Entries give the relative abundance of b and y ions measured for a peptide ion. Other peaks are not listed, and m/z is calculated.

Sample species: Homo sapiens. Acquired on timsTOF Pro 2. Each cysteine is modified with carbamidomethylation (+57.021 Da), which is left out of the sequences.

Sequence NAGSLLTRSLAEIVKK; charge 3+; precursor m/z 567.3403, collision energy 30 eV
{243.109, 17} = b(3)
{275.208, 49} = y(2)
{344.224, 55} = y(6)++
{374.276, 31} = y(3)
{487.360, 38} = y(4)
{572.856, 36} = y(10)++
{607.330, 29} = b(12)++
{629.398, 94} = y(11)++
{685.940, 39} = y(12)++
{687.440, 17} = y(6)
{729.456, 45} = y(13)++
{757.967, 100} = y(14)++
{793.485, 50} = y(15)++
{800.524, 14} = y(7)
{813.458, 23} = b(8)
{887.556, 35} = y(8)
{900.490, 27} = b(9)

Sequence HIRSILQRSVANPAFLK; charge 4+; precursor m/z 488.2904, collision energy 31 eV
{251.150, 25} = b(2)
{260.197, 20} = y(2)
{407.265, 14} = y(3)
{478.302, 10} = y(4)
{502.809, 24} = b(8)++
{546.325, 25} = b(9)++
{575.355, 29} = y(5)
{595.859, 17} = b(10)++
{607.367, 15} = b(5)
{631.378, 20} = b(11)++
{688.399, 100} = b(12)++
{689.398, 55} = y(6)
{720.452, 17} = b(6)
{736.926, 26} = b(13)++
{760.435, 23} = y(7)
{772.444, 17} = b(14)++
{772.451, 25} = y(14)++
{845.979, 44} = b(15)++
{848.510, 23} = b(7)

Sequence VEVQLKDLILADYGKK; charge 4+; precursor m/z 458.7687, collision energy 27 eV
{229.118, 75} = b(2)
{248.150, 44} = y(4)++
{456.245, 53} = b(4)
{463.271, 60} = b(8)++
{495.293, 7} = y(4)
{568.322, 30} = y(10)++
{610.320, 34} = y(5)
{669.387, 36} = b(12)++
{681.357, 70} = y(6)
{697.424, 50} = b(6)
{794.441, 40} = y(7)
{802.475, 40} = y(14)++
{812.451, 32} = b(7)
{843.477, 100} = b(15)++
{925.535, 30} = b(8)
{1020.609, 23} = y(9)

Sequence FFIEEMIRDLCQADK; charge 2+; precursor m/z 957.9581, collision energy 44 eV
{262.140, 95} = y(2)
{333.177, 100} = y(3)
{621.266, 28} = y(5)
{666.313, 96} = b(5)
{734.350, 63} = y(6)
{797.354, 84} = b(6)
{849.377, 65} = y(7)
{1066.539, 9} = b(8)
{1249.603, 67} = y(10)
{1378.645, 44} = y(11)
{1507.688, 10} = y(12)